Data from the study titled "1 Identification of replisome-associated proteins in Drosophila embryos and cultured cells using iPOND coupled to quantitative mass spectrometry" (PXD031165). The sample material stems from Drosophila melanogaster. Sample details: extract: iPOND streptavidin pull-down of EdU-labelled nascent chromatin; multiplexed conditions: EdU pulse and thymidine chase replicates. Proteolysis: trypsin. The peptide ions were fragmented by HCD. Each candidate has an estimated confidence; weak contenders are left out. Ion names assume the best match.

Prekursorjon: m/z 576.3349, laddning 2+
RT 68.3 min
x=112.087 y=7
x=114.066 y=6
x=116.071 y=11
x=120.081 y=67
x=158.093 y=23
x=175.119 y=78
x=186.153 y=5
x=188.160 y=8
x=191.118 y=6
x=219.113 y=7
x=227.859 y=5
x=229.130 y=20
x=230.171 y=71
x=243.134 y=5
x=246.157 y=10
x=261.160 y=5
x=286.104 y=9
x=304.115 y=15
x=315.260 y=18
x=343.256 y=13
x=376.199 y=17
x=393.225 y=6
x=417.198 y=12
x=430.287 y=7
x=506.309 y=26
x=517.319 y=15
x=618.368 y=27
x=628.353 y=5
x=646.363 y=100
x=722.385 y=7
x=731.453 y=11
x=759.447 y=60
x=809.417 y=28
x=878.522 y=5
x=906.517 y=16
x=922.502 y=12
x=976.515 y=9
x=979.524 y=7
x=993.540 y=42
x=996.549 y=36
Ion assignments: [(175.12, "y1 +R"), (246.16, "y2 +A"), (393.23, "y3 +F"), (506.31, "y4 +L"), (722.39, "y6 +SE"), (809.42, "y7 +S"), (343.26, "b1 +[TMT6plex]-I"), (430.29, "b2 +S"), (517.32, "b3 +S"), (646.36, "b4 +E"), (759.45, "b5 +L"), (906.52, "b6 +F"), (158.09, "y1-NH3"), (229.13, "y2-NH3"), (376.20, "y3-NH3"), (628.35, "b4-H2O"), (315.26, "a1"), (618.37, "a4"), (731.45, "a5"), (878.52, "a6"), (191.12, "internal FA-CO"), (219.11, "internal FA"), (243.13, "internal EL"), (261.16, "internal LF"), (286.10, "internal SSE-H2O"), (304.12, "internal SSE"), (417.20, "internal SSEL"), (112.09, "imm(R-NH3)"), (120.08, "imm(F)"), (230.17, "whole tag")]
Call: [TMT6plex]-ISSELFAR (confidence 99%)
Mass error: +0.3 ppm
Intensity explained: 83%
Bonds covered: 7 of 7
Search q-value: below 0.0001
Stretches of unproven order: none